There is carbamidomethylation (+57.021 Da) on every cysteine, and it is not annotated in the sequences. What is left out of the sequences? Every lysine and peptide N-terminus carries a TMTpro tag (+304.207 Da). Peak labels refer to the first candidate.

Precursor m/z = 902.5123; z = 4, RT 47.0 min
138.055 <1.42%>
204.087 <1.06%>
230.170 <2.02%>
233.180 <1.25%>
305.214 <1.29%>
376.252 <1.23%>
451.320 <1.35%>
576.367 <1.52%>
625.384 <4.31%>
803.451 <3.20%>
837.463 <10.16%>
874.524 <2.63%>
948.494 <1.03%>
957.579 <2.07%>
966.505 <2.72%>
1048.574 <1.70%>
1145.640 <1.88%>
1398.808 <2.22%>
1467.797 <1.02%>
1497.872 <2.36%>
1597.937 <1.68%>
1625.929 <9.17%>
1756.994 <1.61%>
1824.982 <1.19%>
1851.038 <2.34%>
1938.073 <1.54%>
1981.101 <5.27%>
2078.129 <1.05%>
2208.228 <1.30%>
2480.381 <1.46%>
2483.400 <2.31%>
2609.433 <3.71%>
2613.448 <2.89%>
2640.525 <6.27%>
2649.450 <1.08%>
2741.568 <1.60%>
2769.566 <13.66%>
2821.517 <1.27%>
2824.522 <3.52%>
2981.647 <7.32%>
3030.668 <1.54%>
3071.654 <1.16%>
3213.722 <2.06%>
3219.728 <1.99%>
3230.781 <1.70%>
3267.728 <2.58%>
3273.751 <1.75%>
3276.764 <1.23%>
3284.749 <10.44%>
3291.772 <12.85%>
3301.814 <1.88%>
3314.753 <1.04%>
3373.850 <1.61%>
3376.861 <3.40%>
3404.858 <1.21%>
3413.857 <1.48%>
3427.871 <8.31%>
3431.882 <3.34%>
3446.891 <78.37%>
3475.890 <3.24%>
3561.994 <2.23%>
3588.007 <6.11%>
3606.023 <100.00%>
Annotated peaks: 451.320 (y1); 625.384 (y3); 837.463 (y5); 966.505 (y6); 1398.808 (y7); 1756.994 (y11); 376.252 (b1); 576.367 (b3); 957.579 (b6); 1497.872 (b11); 1625.929 (b12); 1851.038 (b14); 1938.073 (b15); 1048.574 (b17^2+); 948.494 (y6-H2O); 2078.129 (b17-H2O); 1597.937 (a12); 305.214 (tag ion)
Assignment: ALSPQRPLTTQQPQSGTLKEPDSSK, 90%
Modifications: only the fixed ones; Formula: C138[13C]21H267N37[15N]6O50; Theoretical neutral mass: 3606.0199 Da; Intensity explained: 13%; Cleavages seen: 13 of 24; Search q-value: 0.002; Measured neutral mass: 3606.020 Da; Specificity: one end was not made by the enzyme; Residues the ladder does not order: L2-S3, P4-R6, P7-Q11, P13-Q14, G16-T17, P21-D22

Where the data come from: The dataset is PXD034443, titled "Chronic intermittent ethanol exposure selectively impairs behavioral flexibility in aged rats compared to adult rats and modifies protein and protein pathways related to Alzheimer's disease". The material is from Rattus norvegicus. The sample: material: hippocampus; time: aged (70 weeks old at start); tmt mix: ethanol gavage and water gavage rats; fraction: 9. Digested with trypsin. MS/MS acquired on Q Exactive HF.